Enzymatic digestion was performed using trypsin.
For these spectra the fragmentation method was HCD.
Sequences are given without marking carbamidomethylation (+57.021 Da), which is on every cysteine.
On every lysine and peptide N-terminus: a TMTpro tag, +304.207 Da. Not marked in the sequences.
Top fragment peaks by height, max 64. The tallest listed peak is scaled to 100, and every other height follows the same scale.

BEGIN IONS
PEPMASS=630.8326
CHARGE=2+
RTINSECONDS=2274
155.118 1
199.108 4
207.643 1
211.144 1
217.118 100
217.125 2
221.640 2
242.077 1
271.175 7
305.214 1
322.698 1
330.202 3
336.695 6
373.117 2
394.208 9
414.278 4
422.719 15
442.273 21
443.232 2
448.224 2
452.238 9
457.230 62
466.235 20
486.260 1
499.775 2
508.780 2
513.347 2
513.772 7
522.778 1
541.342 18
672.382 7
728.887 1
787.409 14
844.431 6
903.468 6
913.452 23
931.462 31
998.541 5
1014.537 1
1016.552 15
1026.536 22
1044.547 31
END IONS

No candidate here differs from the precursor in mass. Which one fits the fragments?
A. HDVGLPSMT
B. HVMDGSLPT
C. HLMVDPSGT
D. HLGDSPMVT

HVMDGSLPT, candidate B. Matches among the b and y ions: 1 for A, 13 for B, 1 for C and 1 for D.

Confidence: 99%
What each peak is: y2 217.118, y3 330.202, b1 442.273, b2 541.342, b3 672.382, b4 787.409, b4^2+ 394.208, b5 844.431, b5^2+ 422.719, b6 931.462, b6^2+ 466.235, b7 1044.547, b7^2+ 522.778, y2-H2O 199.108, b6-H2O 913.452, b6-H2O^2+ 457.230, b7-H2O 1026.536, b7-H2O^2+ 513.772, a1 414.278, a2 513.347, a6 903.468, a7 1016.552, internal-LP 211.144, whole tag 305.214